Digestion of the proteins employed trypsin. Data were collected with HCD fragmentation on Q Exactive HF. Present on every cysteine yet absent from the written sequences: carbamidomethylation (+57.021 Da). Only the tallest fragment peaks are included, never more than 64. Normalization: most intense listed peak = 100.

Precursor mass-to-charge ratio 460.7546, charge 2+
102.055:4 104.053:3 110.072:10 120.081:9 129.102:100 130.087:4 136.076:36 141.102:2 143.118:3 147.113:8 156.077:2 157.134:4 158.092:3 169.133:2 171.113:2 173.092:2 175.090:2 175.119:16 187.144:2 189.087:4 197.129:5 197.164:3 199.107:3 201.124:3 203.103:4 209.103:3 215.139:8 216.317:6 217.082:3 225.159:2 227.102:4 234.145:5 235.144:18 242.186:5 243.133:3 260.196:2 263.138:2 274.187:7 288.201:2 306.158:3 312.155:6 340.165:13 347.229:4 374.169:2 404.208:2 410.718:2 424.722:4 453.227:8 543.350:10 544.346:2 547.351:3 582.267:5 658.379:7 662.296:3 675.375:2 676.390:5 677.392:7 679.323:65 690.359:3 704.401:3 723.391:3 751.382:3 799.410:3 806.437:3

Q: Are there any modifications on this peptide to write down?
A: No modification to report.

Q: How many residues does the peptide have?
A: Length: 7 residues.

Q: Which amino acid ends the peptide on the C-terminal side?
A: R, that is, arginine.

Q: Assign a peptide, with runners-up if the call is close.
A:
* LKPEFMR | 99%

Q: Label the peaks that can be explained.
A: 175.119 -> y1; 306.158 -> y2; 453.227 -> y3; 582.267 -> y4; 679.323 -> y5; 340.165 -> y5++; 404.208 -> y6++; 242.186 -> b2; 158.092 -> y1-NH3; 662.296 -> y5-NH3; 225.159 -> b2-NH3; 374.169 -> internal-PEF; 102.055 -> imm. E; 104.053 -> imm. M; 120.081 -> imm. F

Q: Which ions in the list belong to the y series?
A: y1, y2, y3, y4, y5 and y6.

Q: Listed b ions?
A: b2.

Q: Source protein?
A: 1-phosphatidylinositol 4,5-bisphosphate phosphodiesterase beta-1 (PLCB1, Q9NQ66), residues 650 to 656; number of other genes with the same peptide: 1.